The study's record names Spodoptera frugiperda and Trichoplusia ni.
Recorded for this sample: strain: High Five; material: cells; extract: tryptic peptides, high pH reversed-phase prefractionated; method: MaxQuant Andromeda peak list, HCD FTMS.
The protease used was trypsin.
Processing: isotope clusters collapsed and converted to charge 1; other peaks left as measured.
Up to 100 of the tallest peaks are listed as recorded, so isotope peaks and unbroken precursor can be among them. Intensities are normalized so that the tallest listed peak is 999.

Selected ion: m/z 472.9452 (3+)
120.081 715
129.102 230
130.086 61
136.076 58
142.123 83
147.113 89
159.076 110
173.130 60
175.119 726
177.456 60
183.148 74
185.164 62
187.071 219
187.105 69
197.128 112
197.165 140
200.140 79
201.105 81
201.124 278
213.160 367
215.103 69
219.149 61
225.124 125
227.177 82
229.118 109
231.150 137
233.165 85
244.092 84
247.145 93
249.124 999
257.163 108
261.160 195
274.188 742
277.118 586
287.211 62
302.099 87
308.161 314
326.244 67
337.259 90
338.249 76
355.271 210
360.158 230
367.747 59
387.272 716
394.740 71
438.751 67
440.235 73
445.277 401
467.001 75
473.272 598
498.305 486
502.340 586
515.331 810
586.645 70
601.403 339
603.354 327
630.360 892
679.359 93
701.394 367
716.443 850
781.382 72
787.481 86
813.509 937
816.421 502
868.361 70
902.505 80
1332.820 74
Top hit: KIIFVDADQIVR - 0.99
Theoretical neutral mass: 1415.8136 Da; Precursor error: +0.1 ppm; Explained intensity: 52%; Cleavages seen: 9 of 11; Measured neutral mass: 1415.814 Da; Stretches of unproven order: K1-I3
Peak assignments: imm F (120.08), int(DA-CO) (159.08), y(1) (175.12), int(IV-CO) (185.16), int(DA) (187.07), int(IV) (213.16), int(VD) (215.10), int(FV-CO) (219.15), int(II) (227.18), int(IF-CO) (233.17), int(DQ) (244.09), int(FV) (247.15), y(2)-NH3 (257.16), int(IF) (261.16), y(2) (274.19), int(DAD) (302.10), b(3)-H2O (337.26), b(3) (355.27), y(3) (387.27), y(4)-NH3 (498.31), b(4) (502.34), y(4) (515.33), b(5) (601.40), y(5) (630.36), y(6) (701.39), y(7) (816.42), b(8) (902.51)